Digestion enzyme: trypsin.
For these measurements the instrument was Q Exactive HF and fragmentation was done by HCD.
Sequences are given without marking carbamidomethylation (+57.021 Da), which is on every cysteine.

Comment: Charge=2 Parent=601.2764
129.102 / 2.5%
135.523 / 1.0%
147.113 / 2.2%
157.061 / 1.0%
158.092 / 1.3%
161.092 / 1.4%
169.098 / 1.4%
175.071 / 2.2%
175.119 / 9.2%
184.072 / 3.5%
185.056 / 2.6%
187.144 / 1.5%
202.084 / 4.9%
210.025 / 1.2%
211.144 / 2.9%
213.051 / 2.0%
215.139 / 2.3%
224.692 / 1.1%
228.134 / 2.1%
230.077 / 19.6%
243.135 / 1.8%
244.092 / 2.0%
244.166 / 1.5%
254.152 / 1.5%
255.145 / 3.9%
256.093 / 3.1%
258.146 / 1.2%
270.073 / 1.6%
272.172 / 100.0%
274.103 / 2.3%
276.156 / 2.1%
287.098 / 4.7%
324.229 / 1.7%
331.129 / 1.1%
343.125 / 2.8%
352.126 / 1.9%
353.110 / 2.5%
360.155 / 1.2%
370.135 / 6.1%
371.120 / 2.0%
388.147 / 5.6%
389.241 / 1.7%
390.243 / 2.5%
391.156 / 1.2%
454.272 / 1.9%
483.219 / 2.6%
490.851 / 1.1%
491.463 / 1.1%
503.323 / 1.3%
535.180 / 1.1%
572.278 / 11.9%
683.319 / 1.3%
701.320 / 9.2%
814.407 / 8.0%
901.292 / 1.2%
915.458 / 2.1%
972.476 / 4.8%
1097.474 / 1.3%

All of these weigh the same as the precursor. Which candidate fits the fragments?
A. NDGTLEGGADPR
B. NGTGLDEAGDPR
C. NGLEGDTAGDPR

Answer A: NDGTLEGGADPR. b and y ions matched to peaks: 10 for A, 2 for B and 2 for C.

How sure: 99%
Peak assignments:
| m/z | ion |
|---|---|
| 272.172 | y2 |
| 230.077 | b2 |
| 572.278 | y6 |
| 175.119 | y1 |
| 701.320 | y7 |
| 814.407 | y8 |
| 370.135 | b4-H2O |
| 388.147 | b4 |
| 202.084 | a2 |
| 972.476 | y10 |
| 287.098 | b3 |
| 255.145 | y2-NH3 |
| 256.093 | int DGT-H2O |
| 483.219 | b5-H2O |
| 274.103 | int DGT |
| 215.139 | int TL |
| 915.458 | y9 |
| 213.051 | b2-NH3 |
| 371.120 | b4-NH3 |
| 244.092 | int EGG |
| 243.135 | int LE |
| 270.073 | b3-NH3 |
| 187.144 | int TL-CO |
| 158.092 | y1-NH3 |
| 360.155 | a4 |